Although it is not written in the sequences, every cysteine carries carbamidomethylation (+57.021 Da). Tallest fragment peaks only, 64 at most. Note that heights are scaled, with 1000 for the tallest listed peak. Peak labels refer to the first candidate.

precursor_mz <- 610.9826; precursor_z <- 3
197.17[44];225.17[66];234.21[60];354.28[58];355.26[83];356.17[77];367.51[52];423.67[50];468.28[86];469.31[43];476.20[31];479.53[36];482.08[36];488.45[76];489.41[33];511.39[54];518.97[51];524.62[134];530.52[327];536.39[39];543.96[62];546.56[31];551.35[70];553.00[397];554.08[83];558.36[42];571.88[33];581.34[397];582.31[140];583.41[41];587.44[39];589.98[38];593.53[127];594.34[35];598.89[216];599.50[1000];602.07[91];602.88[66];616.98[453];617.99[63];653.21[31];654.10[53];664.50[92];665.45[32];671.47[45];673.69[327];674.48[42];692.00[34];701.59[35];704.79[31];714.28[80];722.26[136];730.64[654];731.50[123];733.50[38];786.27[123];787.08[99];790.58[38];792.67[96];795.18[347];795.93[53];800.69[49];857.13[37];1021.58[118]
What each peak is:
ion	m/z
b2-H2O	225.17
y2	234.21
b4-H2O	468.28
y4	476.20
y8 2+	488.45
y13-H2O 3+ or y13-NH3 3+	524.62
y13 3+	530.52
y9 2+	553.00
b5-H2O	581.34
b5	599.50
y10 2+	616.98
y11-H2O 2+	664.50
y11 2+	673.69
y12 2+	730.64
y6	733.50
y13-H2O 2+ or y13-NH3 2+	786.27
y13 2+	795.18
Matches:
* EIENIQEELKEIESK (0.99)
Modifications: none; Precursor error: +0.1 ppm; Matched intensity: 61%; Bonds covered: 9 of 14; Neutral mass: 1829.926 Da

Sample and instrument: The biological material was derived from Magallana gigas. Experimental condition: material: gill mitochondria; extract: phosphoprotein-enriched mitochondrial proteins. The protein sample was treated with trypsin for digestion. MS2 resolution: low (0.5 m/z tolerance).